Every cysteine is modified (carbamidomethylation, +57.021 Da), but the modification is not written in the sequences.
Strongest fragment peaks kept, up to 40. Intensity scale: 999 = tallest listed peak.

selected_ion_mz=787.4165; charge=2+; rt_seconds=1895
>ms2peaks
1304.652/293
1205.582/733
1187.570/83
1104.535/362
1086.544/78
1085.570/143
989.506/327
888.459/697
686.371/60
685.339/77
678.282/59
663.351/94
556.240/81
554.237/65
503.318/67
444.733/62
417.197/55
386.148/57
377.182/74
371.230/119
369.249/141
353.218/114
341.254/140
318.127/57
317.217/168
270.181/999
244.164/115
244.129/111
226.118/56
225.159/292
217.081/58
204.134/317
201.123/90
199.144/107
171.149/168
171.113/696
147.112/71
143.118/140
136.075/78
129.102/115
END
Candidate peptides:
#1 VAVVTDTPQCSVIGK | confident, 99%
Chemical formula: C67H116N18O23S | Calculated mass: 1572.8181 Da | Precursor mass error: +0.2 ppm | Precursor neutral mass: 1572.818 Da | Order not fixed by the main ion series: V1-A2, P8-Q9, S11-V12
Explained peaks: y1-H2O at 129.102 | a2 at 143.118 | y1 at 147.112 | b2 at 171.113 | internal VV-CO at 171.149 | internal VV at 199.144 | internal VT at 201.123 | y2 at 204.134 | internal TD at 217.081 | internal PQ at 226.118 | b3 at 270.181 | y3 at 317.217 | internal TDT at 318.127 | a4 at 341.254 | b4 at 369.249 | internal AVVT at 371.230 | internal PQC at 386.148 | internal VTDT at 417.197 | y8^2+ at 444.733 | y5 at 503.318 | y6 at 663.351 | b7 at 686.371 | y8 at 888.459 | y9 at 989.506 | y10 at 1104.535 | y11-H2O at 1187.570 | y11 at 1205.582 | y12 at 1304.652

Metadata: Protein cleavage by trypsin. Fragmentation: HCD.